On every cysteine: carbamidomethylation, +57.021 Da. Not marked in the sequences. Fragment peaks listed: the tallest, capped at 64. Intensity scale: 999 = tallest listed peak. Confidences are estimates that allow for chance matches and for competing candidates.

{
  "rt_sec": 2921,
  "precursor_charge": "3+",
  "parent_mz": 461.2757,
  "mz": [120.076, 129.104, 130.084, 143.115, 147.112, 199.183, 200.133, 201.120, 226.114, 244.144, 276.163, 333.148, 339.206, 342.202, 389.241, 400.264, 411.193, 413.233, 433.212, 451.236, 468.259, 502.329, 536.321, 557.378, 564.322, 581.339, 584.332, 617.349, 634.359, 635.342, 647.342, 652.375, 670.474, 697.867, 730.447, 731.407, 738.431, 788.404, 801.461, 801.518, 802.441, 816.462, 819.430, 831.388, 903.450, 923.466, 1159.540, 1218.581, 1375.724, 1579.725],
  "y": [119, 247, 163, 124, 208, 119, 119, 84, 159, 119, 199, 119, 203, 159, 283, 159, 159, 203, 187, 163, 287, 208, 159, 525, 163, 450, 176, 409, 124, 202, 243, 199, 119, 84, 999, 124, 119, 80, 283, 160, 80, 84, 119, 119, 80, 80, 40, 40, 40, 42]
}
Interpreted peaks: {"147.112": "y1 +K", "389.241": "y3 +LE", "502.329": "y4 +L", "617.349": "y5 +D", "730.447": "y6 +L", "801.461": "y7 +A", "468.259": "b4", "581.339": "b5 +L", "652.375": "b6 +A", "129.104": "y1-18", "130.084": "y1-17", "451.236": "b4-17", "564.322": "b5-17", "634.359": "b6-18", "635.342": "b6-17", "342.202": "internal LDL"}
Call: NKPQLALDLLEK [very strong]
Mass error: +5.5 ppm
Bonds covered: 7 of 11
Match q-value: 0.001
From protein: Uncharacterized protein LOC109057295 (LOC109057295, A0A9Q9V1F2)
Position in protein: 92-103
Species: Cyprinus carpio

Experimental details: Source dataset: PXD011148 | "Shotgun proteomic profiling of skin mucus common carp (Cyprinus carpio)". organism=Cyprinus carpio. The sample: material: skin mucus; treatment: Ichthyophthirius multifiliis exposure by cohabitation; time: 9 days post-exposure; group: exposed 9 days. Proteolytic enzyme: trypsin. Instrument | TripleTOF 5600.